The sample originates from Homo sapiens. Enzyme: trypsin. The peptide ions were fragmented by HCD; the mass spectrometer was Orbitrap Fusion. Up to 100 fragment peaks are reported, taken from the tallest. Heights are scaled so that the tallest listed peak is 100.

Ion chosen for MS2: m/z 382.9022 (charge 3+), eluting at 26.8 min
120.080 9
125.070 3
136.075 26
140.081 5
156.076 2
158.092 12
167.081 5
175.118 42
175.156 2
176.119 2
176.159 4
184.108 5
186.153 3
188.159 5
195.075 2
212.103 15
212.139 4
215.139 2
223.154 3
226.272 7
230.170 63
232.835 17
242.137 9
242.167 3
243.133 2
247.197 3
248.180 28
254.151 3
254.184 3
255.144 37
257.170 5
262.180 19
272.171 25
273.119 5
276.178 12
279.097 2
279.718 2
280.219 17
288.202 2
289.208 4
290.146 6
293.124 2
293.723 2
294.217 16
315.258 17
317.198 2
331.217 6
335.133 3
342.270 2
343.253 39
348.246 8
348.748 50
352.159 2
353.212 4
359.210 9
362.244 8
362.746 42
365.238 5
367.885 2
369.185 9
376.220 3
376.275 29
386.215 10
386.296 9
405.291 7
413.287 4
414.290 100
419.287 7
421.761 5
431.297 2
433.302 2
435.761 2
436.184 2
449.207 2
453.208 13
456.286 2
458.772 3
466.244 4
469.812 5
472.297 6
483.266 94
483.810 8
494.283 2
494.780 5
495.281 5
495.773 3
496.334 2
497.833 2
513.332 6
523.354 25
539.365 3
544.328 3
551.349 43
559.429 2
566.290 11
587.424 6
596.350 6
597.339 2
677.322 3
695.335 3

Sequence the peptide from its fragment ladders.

Precursor m/z 382.9022 at 3+ works out to 1145.685 Da neutral mass.

y ions in order from the C-terminus, measured from water plus a proton (19.018):
y1 175.118: +156.100 = R
y2 272.171: +97.053 = P
y3 386.215: +114.044 = N
y4 483.266: +97.051 = P
y5 596.350: +113.084 = L/I
From the final y ion to the whole peptide (MH+): 550.34 = a stretch of undetermined residues

b series, read from the N-terminus, beginning at a proton (1.007):
b1 343.253: +342.246 = L/I with the terminal +229.16
b2 414.290: +71.037 = A
b3 551.349: +137.059 = H

The matching peptide is (tmt)-IAHIPNPR; 1145.687 Da is its calculated mass. Note that the steps do not separate L from I.

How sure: near certain, 99%
Interpreted peaks: b2 at 414.290, y4 at 483.266, cleaved tag at 230.170, b3 at 551.349, y1 at 175.118, b1 at 343.253, y2-NH3 at 255.144, y2 at 272.171, a3 at 523.354, a1 at 315.258, internal PN at 212.103, y1-NH3 at 158.092, b3(2+) at 276.178, y3 at 386.215, y4(2+) at 242.137, y3-NH3 at 369.185, a2 at 386.296, y5 at 596.350, internal PN-CO at 184.108, y4-NH3 at 466.244